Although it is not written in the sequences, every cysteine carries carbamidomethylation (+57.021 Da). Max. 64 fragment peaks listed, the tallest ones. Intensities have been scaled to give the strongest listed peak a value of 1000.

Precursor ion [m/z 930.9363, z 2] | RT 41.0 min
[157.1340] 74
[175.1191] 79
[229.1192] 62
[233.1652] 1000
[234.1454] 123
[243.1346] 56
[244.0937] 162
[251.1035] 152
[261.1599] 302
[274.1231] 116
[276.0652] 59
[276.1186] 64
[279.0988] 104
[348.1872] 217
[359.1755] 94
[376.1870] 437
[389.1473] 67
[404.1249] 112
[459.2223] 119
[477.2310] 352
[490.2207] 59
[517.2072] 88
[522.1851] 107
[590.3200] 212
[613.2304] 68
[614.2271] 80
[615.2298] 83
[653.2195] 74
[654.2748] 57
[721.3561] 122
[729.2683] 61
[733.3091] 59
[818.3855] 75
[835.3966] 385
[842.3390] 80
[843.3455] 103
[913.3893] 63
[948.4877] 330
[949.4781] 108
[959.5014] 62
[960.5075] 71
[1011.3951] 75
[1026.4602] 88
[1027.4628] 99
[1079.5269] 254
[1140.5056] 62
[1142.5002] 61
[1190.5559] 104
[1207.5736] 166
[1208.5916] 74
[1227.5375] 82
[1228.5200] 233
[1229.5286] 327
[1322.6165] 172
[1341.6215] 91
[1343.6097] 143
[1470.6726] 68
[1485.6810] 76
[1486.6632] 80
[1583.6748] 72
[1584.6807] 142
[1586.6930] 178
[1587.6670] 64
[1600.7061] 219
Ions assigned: 234.15 [y2 +SK], 348.19 [y3 +N], 477.23 [y4 +E], 590.32 [y5 +I], 721.36 [y6 +M], 835.40 [y7 +N], 948.49 [y8 +I], 1079.53 [y9 +M], 1207.57 [y10 +Q], 1322.62 [y11 +D], 1485.68 [y12 +Y], 1600.71 [y13 +D], 261.16 [b2 +FI], 376.19 [b3 +D], 654.27 [b5 +YD], 913.39 [b7 +QM], 1026.46 [b8 +I], 1140.51 [b9 +N], 459.22 [y4-H2O], 818.39 [y7-NH3], 1190.56 [y10-NH3], 1583.67 [y13-NH3], 233.17 [a2], 229.12 [int ID], 243.13 [int IE], 244.09 [int DQ], 251.10 [int DY-CO], 279.10 [int DY], 359.18 [int MIN], 522.19 [int DYDQ], 1027.46 [b8 13C]
Likeliest peptide: FIDYDQMINMIENSK, 0.99
Mods: none
Error: +7.9 ppm
Share of listed intensity explained: 65%
Cleavages seen: 12 of 14
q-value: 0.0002
Stretches of unproven order: F1-I2, S14-K15

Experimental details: Conditions of this sample: organism: Plasmodium falciparum; strain: NF54; extract: streptavidin pull-down of biotinylated proteins; method: nanoLC-MS/MS Orbitrap Exploris 480 DDA positive mode. The enzyme used for digestion was trypsin. Fragmentation mode: HCD.